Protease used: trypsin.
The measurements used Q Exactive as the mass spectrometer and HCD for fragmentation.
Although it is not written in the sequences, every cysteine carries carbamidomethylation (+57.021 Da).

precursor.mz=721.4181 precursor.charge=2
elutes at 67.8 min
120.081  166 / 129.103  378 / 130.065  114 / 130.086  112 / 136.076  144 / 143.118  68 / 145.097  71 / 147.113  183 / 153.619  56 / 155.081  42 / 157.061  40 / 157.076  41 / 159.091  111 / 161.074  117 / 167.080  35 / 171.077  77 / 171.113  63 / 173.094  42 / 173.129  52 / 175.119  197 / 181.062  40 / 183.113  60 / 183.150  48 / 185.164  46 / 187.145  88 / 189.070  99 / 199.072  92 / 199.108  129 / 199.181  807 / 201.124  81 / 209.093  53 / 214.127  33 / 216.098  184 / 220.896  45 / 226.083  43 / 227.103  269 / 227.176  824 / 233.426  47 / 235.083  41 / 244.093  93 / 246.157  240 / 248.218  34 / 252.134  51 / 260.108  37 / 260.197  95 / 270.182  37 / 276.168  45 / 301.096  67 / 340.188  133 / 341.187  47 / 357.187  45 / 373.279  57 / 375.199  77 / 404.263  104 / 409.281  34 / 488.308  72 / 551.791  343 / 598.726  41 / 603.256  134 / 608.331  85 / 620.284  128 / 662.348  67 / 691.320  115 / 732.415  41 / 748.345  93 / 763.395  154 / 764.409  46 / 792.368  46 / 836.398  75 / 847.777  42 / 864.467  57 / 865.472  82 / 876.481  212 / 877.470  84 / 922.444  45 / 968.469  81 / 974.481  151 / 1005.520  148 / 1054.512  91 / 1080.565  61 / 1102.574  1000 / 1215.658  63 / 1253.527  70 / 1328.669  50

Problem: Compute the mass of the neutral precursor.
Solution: 1440.822 Da [(m/z − 1.00728) × 2].

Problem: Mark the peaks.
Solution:
- y1, 147.11
- y3, 404.26
- y5, 662.35
- y6, 763.40
- y7, 876.48
- y8, 1005.52
- y9, 1102.57
- y9^2+, 551.79
- y10, 1215.66
- y10^2+, 608.33
- b2, 227.18
- y1-18, 129.10
- y1-17, 130.09
- a2, 199.18
- int. PE-28, 199.11
- int. PE-18, 209.09
- int. PE, 227.10
- int. IPE, 340.19

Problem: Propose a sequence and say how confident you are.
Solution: LIIPELTEETRK
Confidence: 0.99

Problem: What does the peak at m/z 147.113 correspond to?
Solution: m/z 147.113 corresponds to y1, i.e. the last residue (K), charge 1+.